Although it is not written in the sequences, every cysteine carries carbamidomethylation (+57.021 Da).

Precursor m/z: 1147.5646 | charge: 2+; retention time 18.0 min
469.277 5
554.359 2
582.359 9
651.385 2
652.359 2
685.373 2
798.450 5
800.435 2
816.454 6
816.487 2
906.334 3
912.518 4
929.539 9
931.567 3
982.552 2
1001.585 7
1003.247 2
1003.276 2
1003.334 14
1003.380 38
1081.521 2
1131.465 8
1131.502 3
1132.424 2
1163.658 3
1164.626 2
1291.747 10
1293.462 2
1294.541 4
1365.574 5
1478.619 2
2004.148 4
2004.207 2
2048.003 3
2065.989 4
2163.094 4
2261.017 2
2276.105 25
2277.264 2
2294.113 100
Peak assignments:
- 906.334: y(9)
- 1003.380: y(10) +P
- 1131.465: y(11) +K
- 1294.541: y(12) +Y
- 1365.574: y(13) +A
- 469.277: b(4)
- 582.359: b(5) +I
- 816.454: b(7) +SF
- 929.539: b(8) +I
- 1163.658: b(10) +AY
- 1291.747: b(11) +K
- 2048.003: b(18)
- 1081.521: b(20)^2 +GG
- 651.385: b(6)-H2O
- 652.359: b(6)-NH3
- 798.450: b(7)-H2O
- 912.518: b(8)-NH3
- 2294.113: parent
Match: QVQLISFIAYKPPGCEESGGN
Confidence: almost certain, 99%
Alternative assignments: -
Mods: only the fixed ones
Calculated mass: 2293.1049 Da
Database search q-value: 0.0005
Neutral mass: 2293.115 Da
Order not shown by the fragments: Q1-L4, S6-F7, P13-S18

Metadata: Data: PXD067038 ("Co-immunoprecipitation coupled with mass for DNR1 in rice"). This one is from Oryza sativa. Sample details: strain: Zhonghua 11; genotype: pAct::DNR1-Flag transgenic; treatment: anti-Flag co-immunoprecipitation of DNR1-Flag; extract: anti-Flag immunoprecipitate, gel band. Protease: trypsin. Instrument = autoflex; fragmentation = CID.